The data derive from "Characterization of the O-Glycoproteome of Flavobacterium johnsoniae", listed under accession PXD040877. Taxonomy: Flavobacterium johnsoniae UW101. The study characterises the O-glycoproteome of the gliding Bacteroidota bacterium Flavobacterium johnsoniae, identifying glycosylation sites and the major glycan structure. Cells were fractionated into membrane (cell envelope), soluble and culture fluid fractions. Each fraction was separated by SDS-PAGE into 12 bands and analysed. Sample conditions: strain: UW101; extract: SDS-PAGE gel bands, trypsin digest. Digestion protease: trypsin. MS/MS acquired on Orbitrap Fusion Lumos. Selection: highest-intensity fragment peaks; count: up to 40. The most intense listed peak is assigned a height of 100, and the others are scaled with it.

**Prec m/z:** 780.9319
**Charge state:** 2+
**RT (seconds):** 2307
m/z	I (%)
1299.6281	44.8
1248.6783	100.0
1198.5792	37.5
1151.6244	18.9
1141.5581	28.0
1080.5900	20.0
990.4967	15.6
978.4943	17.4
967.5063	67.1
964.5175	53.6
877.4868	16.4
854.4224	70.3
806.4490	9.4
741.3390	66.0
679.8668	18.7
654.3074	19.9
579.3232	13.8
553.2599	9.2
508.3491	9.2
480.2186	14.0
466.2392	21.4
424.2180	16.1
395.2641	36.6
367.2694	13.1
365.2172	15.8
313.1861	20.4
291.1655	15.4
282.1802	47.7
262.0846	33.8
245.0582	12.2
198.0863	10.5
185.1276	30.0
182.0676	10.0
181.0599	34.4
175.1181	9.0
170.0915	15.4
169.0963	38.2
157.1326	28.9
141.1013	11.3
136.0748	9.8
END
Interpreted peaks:
424.2180	y3 +NYK
553.2599	y4 +E
654.3074	y5 +T
741.3390	y6 +S
854.4224	y7 +I
967.5063	y8 +I
1080.5900	y9 +I
1151.6244	y10 +A
1248.6783	y11 +P
185.1276	b2 +IA
313.1861	b3 +Q
679.8668	y12-H2O^2
157.1326	a2
141.1013	internal PA-CO
169.0963	internal PA
282.1802	internal PAI
395.2641	internal PAII
508.3491	internal PAIII
136.0748	Y immonium
Hits: {"IAQPAIIISTENYK": "99%"}
PTMs: none | Elemental formula: C71H117N17O22 | Intensity explained: 59% | Cleavages seen: 10 of 13 | Protein: SprE (sprE, A1E5T9) | Protein's organism: Flavobacterium johnsoniae | Neutral mass: 1559.849 Da